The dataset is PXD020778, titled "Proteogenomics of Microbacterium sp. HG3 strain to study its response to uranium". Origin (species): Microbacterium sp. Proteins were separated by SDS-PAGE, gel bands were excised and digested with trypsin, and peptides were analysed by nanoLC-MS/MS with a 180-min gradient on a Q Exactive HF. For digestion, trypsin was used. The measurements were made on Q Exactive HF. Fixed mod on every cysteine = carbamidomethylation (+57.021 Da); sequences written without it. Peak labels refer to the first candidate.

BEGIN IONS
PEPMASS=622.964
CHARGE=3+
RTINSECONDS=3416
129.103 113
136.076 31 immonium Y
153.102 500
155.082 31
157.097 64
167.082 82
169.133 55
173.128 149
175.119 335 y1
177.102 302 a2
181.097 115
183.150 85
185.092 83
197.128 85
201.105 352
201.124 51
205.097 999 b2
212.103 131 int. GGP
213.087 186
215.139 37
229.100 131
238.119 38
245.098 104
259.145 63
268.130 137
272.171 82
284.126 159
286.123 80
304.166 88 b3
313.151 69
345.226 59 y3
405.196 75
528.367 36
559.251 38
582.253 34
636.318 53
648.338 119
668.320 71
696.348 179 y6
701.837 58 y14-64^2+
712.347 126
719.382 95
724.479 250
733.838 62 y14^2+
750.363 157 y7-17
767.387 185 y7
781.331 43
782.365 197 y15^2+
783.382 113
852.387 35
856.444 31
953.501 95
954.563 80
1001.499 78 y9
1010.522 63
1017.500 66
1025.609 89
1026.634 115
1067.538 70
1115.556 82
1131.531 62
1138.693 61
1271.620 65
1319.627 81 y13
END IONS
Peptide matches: {"FGVPM[Oxidation]GFGGPHAGYMAVR": "tentative, 50%", "FGVPMGFGGPHAGYM[Oxidation]AVR": "tentative, 50%"}
Observed mass: 1865.870 Da